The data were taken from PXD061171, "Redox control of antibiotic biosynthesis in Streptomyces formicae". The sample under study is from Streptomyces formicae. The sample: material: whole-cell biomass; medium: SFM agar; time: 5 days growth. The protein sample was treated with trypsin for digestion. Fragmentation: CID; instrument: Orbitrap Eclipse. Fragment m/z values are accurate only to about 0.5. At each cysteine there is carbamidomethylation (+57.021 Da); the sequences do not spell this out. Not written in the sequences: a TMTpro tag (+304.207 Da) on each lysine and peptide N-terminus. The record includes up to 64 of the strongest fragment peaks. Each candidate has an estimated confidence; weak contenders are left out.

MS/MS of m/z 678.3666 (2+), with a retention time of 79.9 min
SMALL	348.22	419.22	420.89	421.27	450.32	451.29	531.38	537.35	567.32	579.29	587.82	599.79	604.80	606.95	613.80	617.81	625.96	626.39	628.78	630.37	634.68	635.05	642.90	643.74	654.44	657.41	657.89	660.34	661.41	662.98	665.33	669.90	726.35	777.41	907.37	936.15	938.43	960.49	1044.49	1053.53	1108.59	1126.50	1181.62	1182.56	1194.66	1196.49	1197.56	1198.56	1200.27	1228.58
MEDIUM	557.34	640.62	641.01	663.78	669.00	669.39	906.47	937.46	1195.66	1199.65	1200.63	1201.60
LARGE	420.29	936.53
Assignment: DPLFEFQR - 99%
Elemental formula: C57[13C]7H95N13[15N]2O17
Calculated monoisotopic mass: 1354.7206 Da
Precursor error: -1.4 ppm
Explained intensity: 50%
Neutral mass: 1354.719 Da
Residues the ladder does not order: P2-L3
Peak labels: 450.32 is y3+ +FQR; 579.29 is y4+ +E; 936.53 is y7+ +PLF; 420.29 is b1+ +D; 630.37 is b3+ +PL; 777.41 is b4+ +F; 906.47 is b5+ +E; 1053.53 is b6+ +F; 1181.62 is b7+ +Q; 669.39 is prec-H2O++; 907.37 is b5+ isotope; 937.46 is y7+ isotope; 1182.56 is b7+ isotope